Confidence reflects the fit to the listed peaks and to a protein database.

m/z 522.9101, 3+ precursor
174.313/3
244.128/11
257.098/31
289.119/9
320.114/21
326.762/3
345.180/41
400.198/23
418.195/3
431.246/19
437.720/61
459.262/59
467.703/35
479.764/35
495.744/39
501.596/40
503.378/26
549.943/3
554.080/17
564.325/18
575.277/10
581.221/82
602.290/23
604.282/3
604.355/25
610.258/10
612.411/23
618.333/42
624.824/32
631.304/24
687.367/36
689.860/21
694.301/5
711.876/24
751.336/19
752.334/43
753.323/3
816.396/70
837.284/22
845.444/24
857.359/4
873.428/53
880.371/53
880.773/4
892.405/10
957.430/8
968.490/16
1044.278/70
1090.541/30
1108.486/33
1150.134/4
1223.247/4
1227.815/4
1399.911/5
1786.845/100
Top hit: HAHLDLEGLC[Carbamidomethyl]MDR
Reliability: 0.90
Formula: C64H103N21O21S2 | Calculated monoisotopic mass: 1565.7079 Da | Precursor error: +0.4 ppm | Explained intensity: 27% | Precursor neutral mass: 1565.708 Da
Labelled peaks: {"y4": 581.221, "y10-H2O 2+": 602.290, "b6": 687.367, "y5": 694.301, "y6": 751.336, "b7": 816.396, "b8": 873.428, "y7": 880.371, "b9-H2O": 968.490, "y9": 1108.486}

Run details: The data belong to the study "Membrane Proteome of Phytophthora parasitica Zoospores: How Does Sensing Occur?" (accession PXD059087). The origin of the sample is Phytophthora nicotianae. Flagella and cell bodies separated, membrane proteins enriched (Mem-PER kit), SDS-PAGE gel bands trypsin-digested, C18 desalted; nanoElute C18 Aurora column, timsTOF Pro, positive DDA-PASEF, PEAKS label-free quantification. Sample conditions: material: zoospore flagella membrane fraction; time: zoospore stage; medium: V8 liquid medium, then 2% water agar for 7 days, zoospores released in water; extract: membrane-enriched (Mem-PER), SDS-PAGE gel band in-gel tryptic digest. Digest: trypsin. Instrument of acquisition: timsTOF Pro.